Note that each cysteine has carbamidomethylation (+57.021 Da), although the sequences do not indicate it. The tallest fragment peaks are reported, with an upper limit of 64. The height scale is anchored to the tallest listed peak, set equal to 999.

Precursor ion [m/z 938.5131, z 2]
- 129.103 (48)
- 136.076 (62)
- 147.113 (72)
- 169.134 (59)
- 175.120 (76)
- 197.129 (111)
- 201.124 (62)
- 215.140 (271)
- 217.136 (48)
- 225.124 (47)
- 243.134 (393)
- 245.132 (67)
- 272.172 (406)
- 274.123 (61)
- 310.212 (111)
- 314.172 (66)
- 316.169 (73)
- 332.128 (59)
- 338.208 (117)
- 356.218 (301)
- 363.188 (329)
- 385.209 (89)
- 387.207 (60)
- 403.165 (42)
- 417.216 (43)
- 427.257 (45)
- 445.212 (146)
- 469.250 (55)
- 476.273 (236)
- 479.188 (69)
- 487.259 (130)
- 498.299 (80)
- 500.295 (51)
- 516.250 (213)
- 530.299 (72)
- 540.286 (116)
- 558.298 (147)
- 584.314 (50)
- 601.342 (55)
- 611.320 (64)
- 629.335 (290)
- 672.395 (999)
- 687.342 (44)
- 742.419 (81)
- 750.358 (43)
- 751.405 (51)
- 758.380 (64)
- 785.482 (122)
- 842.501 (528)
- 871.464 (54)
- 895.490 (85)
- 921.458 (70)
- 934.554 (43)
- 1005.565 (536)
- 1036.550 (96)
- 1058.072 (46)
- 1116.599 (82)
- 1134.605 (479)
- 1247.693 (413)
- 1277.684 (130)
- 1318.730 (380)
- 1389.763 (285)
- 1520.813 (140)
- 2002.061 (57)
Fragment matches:
129.10	y1-18
136.08	immonium Y
147.11	y1
169.13	int PV-28
197.13	int PV
201.12	int IS
215.14	a2
217.14	int IM-28
225.12	b2-18
243.13	b2
245.13	int IM
274.12	int MAA
310.21	int LPV
314.17	int ALE
316.17	int IMA
338.21	b3-18
356.22	b3
363.19	y3
385.21	int AALE
387.21	int IMAA
469.25	b4-18
476.27	y4
487.26	b4
530.30	a5
540.29	b5-18
558.30	b5
601.34	a6
611.32	b6-18
629.34	b6
672.40	y6
742.42	b7
785.48	y7
842.50	y8
871.46	b8
1005.57	y9
1116.60	y10-18
1134.61	y10
1247.69	y11
1318.73	y12
1389.76	y13
1520.81	y14
Likeliest peptide: EIIMAALEYGLPVISEK
Estimated confidence: 99%
Formula: C86H142N18O26S
Error: +2.8 ppm
Intensity explained: 79%
Backbone bonds with an ion: 13 of 16
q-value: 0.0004
Source protein: Gfo/Idh/MocA family oxidoreductase (HWQ14_13500, A0A7H8UFD8)
Location: 89-105
Protein's organism: Enterobacter cloacae
Neutral mass: 1875.012 Da
Order not fixed by the main ion series: E1-I2, P12-V13, S15-E16

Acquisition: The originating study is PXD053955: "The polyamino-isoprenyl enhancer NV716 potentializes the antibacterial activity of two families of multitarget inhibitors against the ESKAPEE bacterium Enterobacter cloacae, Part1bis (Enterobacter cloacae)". The material is from Enterobacter cloacae. Conditions of this sample: strain: ATCC 23355; material: cell lysate; extract: streptavidin enrichment of click-labelled proteins. Digestion of the proteins employed trypsin. The instrument was Q Exactive Plus. These are deconvoluted peaks, so an ion of higher charge, the precursor included, can appear at its 1+ m/z.